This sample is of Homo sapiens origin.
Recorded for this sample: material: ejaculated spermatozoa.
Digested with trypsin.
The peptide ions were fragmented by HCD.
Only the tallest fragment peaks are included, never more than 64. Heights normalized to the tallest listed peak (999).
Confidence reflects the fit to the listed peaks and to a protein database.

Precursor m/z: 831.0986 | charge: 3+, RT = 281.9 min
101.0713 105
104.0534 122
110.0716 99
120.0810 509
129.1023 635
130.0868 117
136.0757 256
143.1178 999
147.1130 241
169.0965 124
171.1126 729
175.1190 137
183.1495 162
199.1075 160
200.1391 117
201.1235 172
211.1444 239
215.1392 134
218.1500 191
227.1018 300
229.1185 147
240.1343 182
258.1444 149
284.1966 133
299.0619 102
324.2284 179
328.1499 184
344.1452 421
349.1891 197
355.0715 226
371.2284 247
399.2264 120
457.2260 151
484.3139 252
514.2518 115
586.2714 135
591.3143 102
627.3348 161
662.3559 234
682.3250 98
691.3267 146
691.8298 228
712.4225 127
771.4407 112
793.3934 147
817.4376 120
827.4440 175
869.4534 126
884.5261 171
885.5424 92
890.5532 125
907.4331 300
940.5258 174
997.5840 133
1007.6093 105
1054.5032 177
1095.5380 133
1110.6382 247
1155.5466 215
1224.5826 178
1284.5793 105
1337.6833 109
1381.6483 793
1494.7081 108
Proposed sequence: AVLDDILEKIPETFNMAEIMAK
Match confidence: near certain, 99%
Also possible: none in contention
Formula: C111H183N25O35S2 | Calculated mass: 2490.2750 Da | Precursor error: -0.4 ppm | Precursor neutral mass: 2490.274 Da | Order not fixed by the main ion series: A1-V2, L7-E8, E18-I19
Assigned peaks: immonium M = 104.0534, immonium F = 120.0810, y1-H2O = 129.1023, y1-NH3 = 130.0868, a2 = 143.1178, y1 = 147.1130, b2 = 171.1126, internal IP-CO = 183.1495, internal PE-CO = 199.1075, y2-H2O = 200.1391, y2-NH3 = 201.1235, internal IP = 211.1444, y2 = 218.1500, internal PE = 227.1018, internal LD = 229.1185, internal EK-H2O = 240.1343, internal EK = 258.1444, b3 = 284.1966, internal PET = 328.1499, internal LDD = 344.1452, y3 = 349.1891, a4 = 371.2284, b4 = 399.2264, internal LDDI = 457.2260, internal ILEK = 484.3139, b5 = 514.2518, y5 = 591.3143, b6 = 627.3348, y6 = 662.3559, y12-H2O++ = 682.3250, y12++ = 691.3267, y12++ iso1 = 691.8298, y7 = 793.3934, b8 = 869.4534, y8 = 907.4331, y9 = 1054.5032, y19-H2O++ = 1095.5380, b10 = 1110.6382, y10 = 1155.5466, y11 = 1284.5793, y12 = 1381.6483, y13 = 1494.7081